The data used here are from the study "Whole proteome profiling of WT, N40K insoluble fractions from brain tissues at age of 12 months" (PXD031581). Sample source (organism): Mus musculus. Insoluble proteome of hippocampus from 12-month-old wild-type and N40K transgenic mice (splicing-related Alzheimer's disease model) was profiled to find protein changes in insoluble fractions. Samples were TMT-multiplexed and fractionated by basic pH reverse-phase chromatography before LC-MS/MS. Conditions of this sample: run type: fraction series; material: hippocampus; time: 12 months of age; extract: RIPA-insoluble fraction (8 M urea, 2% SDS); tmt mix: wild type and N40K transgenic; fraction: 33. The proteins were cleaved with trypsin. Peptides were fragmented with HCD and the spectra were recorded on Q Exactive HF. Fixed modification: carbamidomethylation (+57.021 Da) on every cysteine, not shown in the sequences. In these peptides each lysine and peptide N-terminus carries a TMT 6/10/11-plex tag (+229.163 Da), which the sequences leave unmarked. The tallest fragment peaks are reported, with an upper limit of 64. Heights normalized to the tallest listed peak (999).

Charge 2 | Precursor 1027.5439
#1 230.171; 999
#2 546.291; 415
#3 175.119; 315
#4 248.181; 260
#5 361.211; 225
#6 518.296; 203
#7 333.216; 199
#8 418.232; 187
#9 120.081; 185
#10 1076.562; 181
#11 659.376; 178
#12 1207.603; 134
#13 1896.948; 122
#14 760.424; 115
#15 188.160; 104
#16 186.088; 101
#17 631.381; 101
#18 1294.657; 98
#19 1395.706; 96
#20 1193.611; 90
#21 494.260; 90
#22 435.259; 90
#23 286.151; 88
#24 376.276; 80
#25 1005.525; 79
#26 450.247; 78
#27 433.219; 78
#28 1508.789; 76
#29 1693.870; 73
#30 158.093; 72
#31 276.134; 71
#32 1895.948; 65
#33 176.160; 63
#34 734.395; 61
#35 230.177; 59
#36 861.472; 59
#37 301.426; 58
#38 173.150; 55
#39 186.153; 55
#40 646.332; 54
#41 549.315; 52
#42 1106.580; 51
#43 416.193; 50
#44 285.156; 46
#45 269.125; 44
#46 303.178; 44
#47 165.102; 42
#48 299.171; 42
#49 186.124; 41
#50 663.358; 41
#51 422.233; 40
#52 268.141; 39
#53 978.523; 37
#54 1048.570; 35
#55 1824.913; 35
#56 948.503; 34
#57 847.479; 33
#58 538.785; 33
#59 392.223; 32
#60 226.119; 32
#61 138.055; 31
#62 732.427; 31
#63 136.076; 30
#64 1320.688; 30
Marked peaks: y1 +R 175.119, y2 +Q 303.178, y3 +F 450.247, y4 +V 549.315, y5 +N 663.358, y6 +A 734.395, y7 +L 847.479, y8 +M 978.523, y10 +GA 1106.580, y11 +S 1193.611, y12 +T 1294.657, y13 +T 1395.706, y14 +L 1508.789, y16 +GQ 1693.870, b1 +M 361.211, b2 +G 418.232, b3 +Q 546.291, b4 +L 659.376, b5 +T 760.424, b6 +T 861.472, b7 +S 948.503, b8 +G 1005.525, b9 +A 1076.562, b10 +M 1207.603, b11 +L 1320.688, y1-NH3 158.093, y2-NH3 286.151, y3-NH3 433.219, y5-NH3 646.332, a1 333.216, a3 518.296, a4 631.381, a5 732.427, a9 1048.570, int GQ 186.088, int FQ 276.134, int ANV 285.156, int GQL 299.171, imm. F 120.081, tag ion 230.171
Putative peptide: MGQLTTSGAMLANVFQR
Probability: 99%
Competing matches: none
Calculated mass: 2053.0652 Da
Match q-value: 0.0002
From protein: RAB11-binding protein RELCH (Relch, Q148V7)
Residues: 1198-1214
Protein's organism: Mus musculus
Neutral mass: 2053.073 Da
Order not shown by the fragments: none